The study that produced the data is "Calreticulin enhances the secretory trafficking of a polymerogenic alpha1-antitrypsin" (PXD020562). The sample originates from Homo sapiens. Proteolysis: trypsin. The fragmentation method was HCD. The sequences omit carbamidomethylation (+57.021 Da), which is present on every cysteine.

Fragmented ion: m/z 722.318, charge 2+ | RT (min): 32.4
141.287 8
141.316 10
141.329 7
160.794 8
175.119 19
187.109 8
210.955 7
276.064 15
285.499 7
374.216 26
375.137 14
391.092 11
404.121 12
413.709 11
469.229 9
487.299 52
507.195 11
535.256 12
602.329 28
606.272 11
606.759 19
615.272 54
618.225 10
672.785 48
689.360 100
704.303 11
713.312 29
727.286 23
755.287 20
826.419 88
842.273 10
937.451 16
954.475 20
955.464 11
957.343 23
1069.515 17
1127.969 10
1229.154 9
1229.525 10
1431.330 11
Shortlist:
* VDCDQHSDIAQR (prob. 0.99)
Modified residues: only the fixed ones
Molecular formula: C56H90N20O23S
Matched intensity: 85%
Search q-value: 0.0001
Organism: Homo sapiens
Assignments: {"y1": 175.119, "y3": 374.216, "y4": 487.299, "y5": 602.329, "y6": 689.360, "y7": 826.419, "y7++": 413.709, "y8": 954.475, "y9": 1069.515, "y9++": 535.256, "y10": 1229.525, "y10++": 615.272, "y11++": 672.785, "b3": 375.137, "b5": 618.225, "b6": 755.287, "b8": 957.343, "y8-NH3": 937.451, "y8-NH3++": 469.229, "y10-H2O++": 606.272, "y10-NH3++": 606.759, "a2": 187.109, "a6": 727.286, "p-H2O++": 713.312, "internal-DC": 276.064, "internal-DCD": 391.092, "internal-CDQ": 404.121}